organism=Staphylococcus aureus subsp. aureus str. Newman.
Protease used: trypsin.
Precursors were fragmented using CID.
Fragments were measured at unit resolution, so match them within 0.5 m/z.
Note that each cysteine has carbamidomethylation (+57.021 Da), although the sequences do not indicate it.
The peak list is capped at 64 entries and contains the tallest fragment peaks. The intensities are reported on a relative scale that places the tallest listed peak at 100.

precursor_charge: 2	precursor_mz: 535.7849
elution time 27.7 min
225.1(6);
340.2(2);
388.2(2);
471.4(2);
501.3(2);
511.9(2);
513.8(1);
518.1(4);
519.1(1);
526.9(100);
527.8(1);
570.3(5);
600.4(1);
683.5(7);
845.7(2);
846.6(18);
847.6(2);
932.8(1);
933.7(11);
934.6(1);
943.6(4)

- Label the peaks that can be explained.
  [(526.9, "precursor-H2O 2+"), (846.6, "y7"), (933.7, "y8"), (683.5, "y6"), (225.1, "b2"), (570.3, "y5"), (471.4, "y4"), (847.6, "y7 13C"), (501.3, "b4"), (600.4, "b5"), (934.6, "y8 13C")]

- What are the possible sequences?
  HSYLVNTAR(+10) (99%)

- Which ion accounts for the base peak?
  m/z 526.9 is precursor-H2O 2+: the whole peptide after loss of water.

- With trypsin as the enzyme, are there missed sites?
  No missed cleavages.

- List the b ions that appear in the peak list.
  b2, b4 and b5.